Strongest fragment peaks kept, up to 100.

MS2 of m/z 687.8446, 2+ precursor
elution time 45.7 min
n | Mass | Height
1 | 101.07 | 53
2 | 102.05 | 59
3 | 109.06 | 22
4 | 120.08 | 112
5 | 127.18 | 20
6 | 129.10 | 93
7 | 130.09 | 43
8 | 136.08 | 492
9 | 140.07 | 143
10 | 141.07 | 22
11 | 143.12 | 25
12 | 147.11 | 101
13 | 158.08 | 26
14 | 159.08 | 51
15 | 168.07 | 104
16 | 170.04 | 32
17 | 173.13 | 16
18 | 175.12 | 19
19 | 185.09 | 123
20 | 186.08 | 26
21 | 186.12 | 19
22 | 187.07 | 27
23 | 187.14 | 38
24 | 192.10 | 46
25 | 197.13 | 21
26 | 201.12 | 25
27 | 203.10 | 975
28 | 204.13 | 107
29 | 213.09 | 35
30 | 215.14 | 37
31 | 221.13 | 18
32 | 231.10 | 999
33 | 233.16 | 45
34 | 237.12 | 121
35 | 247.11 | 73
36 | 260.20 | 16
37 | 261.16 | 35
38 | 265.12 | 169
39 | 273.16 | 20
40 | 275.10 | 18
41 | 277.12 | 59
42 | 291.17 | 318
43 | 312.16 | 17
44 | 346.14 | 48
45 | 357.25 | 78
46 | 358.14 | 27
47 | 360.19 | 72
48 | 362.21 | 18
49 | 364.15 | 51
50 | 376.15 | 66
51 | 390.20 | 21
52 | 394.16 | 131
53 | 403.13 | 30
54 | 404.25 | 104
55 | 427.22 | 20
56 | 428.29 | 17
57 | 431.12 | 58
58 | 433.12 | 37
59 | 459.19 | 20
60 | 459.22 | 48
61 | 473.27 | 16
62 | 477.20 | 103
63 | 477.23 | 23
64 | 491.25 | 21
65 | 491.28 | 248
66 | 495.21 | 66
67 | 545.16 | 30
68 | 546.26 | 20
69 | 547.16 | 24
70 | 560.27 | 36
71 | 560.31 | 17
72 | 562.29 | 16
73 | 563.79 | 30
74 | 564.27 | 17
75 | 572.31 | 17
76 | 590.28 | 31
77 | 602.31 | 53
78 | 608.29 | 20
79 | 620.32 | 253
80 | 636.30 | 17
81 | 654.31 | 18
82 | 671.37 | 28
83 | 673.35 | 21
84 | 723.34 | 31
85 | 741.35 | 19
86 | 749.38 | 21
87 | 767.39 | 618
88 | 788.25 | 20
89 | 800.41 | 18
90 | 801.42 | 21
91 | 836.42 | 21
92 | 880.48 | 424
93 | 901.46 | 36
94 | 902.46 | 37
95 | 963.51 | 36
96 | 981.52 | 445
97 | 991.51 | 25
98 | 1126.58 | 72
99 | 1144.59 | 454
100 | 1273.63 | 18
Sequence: TEYTLFESISGK
Chance of being right: 0.99
Not ruled out: none
Modified residues: none
Mass error: +2.3 ppm
Bond coverage: 11 of 11
From protein: Leukemia inhibitory factor receptor (Lifr, P42703)
Protein positions: 362-373
Order taken from the database: none
Ions assigned:
imm(E): 102.05
imm(F): 120.08
y1-18: 129.10
y1-17: 130.09
imm(Y): 136.08
y1: 147.11
int SI-28: 173.13
y2-18: 186.12
int TL-28: 187.14
int TL-18: 197.13
int SI: 201.12
a2: 203.10
y2: 204.13
b2-18: 213.09
int TL: 215.14
b2: 231.10
int LF-28: 233.16
int YT-28: 237.12
int YT-18: 247.11
int LF: 261.16
int YT: 265.12
y3-18: 273.16
int FE: 277.12
y3: 291.17
int FES-18: 346.14
int TLF: 362.21
int FES: 364.15
b3-18: 376.15
int LFE: 390.20
b3: 394.16
y4: 404.25
y5-18: 473.27
b4-18: 477.20
int LFES: 477.23
int TLFE: 491.25
y5: 491.28
b4: 495.21
y10-18^2: 563.79
b5-18: 590.28
y6-18: 602.31
b5: 608.29
y6: 620.32
y7-18: 749.38
y7: 767.39
y8: 880.48
y9-18: 963.51
y9: 981.52
y10-18: 1126.58
y10: 1144.59
y11: 1273.63

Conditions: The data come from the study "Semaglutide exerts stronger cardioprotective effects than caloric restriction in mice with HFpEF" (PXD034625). The specimen is from Mus musculus. Experimental condition: material: blood plasma. Proteolysis: trypsin. The spectra were recorded with HCD fragmentation.